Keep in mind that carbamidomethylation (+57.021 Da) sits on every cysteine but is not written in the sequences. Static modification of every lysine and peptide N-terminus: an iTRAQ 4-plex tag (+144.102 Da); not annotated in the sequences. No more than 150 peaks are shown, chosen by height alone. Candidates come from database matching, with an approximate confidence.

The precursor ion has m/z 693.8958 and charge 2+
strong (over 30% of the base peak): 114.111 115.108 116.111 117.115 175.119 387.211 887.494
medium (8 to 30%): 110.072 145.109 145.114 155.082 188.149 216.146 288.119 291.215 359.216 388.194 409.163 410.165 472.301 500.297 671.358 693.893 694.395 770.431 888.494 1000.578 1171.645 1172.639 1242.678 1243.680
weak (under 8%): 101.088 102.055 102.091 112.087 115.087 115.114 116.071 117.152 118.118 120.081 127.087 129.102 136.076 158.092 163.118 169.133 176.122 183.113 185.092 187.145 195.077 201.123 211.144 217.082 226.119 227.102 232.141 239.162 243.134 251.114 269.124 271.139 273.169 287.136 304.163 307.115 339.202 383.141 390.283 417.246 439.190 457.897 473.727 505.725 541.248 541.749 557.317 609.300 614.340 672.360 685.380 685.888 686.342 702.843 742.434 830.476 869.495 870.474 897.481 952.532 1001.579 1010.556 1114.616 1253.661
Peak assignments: 102.055 (imm. E), 112.087 (imm. R-NH3), 114.111 (tag reporter), 115.108 (tag reporter), 115.114 (tag reporter), 116.111 (tag reporter), 117.115 (tag reporter), 118.118 (tag reporter 13C), 145.109 (cleaved tag), 158.092 (y1-NH3+), 175.119 (y1+), 176.122 (y1+ 13C), 183.113 (internal VT-H2O), 188.149 (a1+), 201.123 (internal VT), 216.146 (b1+), 243.134 (internal IE), 271.139 (internal GGGV), 273.169 (b2+), 287.136 (y2-NH3+), 304.163 (y2+), 359.216 (a3+), 387.211 (b3+), 417.246 (y3+), 472.301 (a4+), 500.297 (b4+), 557.317 (b5+), 614.340 (b6+), 671.358 (b7+), 672.360 (b7+ 13C), 685.380 (precursor-NH3++), 693.893 (precursor++), 694.395 (precursor++ 13C), 742.434 (a8+), 770.431 (b8+), 830.476 (y8+), 869.495 (b9+), 870.474 (y9-NH3+), 887.494 (y9+), 888.494 (y9+ 13C), 952.532 (b10-H2O+), 1000.578 (y10+), 1001.579 (y10+ 13C), 1114.616 (y11+), 1171.645 (y12+), 1172.639 (y12+ 13C)
Match: AGNLGGGVVTIER
Reliability: 0.99
PTMs: only the fixed ones
Monoisotopic mass: 1385.7749 Da
Taxon: Mus musculus

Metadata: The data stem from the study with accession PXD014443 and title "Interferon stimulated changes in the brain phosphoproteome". The sample is from Mus musculus. Proteolysis: trypsin. The data come from Q Exactive.